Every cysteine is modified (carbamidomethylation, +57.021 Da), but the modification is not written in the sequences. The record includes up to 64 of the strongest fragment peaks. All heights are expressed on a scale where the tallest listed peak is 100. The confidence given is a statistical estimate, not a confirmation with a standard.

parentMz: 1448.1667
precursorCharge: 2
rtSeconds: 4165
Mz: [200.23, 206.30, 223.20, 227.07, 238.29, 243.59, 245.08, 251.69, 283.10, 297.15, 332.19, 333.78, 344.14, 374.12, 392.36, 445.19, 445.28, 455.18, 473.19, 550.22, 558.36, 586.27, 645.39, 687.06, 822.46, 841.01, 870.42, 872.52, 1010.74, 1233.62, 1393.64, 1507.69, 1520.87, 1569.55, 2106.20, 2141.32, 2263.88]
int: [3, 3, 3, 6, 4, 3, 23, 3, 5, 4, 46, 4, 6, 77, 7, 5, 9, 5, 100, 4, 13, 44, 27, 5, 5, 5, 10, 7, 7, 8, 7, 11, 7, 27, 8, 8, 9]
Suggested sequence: (ac)-SDEVIVNANEQFNCSNCNLSLIGQK
Posterior probability: 99%
Close rivals: none in contention
Molecular formula: C119H191N35O45S2
Explained intensity: 75%
Cleavages seen: 12 of 24
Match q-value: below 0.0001
Source protein: Putative four and A half lim domains (A0A3Q0KNU4)
Residues: 2-26
Residues the ladder does not order: S1-D2, V6-A8, N9-F12, N13-C14, S15-C17, N18-L19, G23-K25
Ion assignments: 473.19 = b4 | 374.12 = b3 | 332.19 = y3 | 586.27 = b5 | 645.39 = y6 | 245.08 = b2 | 558.36 = y5 | 1507.69 = y13 | 870.42 = b8 | 445.28 = y4 | 1233.62 = y11 | 872.52 = y8 | 227.07 = b2-H2O | 344.14 = internal-DEV | 455.18 = b4-H2O | 445.19 = a4

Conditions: Sample: Schistosoma mansoni. The enzyme used for digestion was trypsin.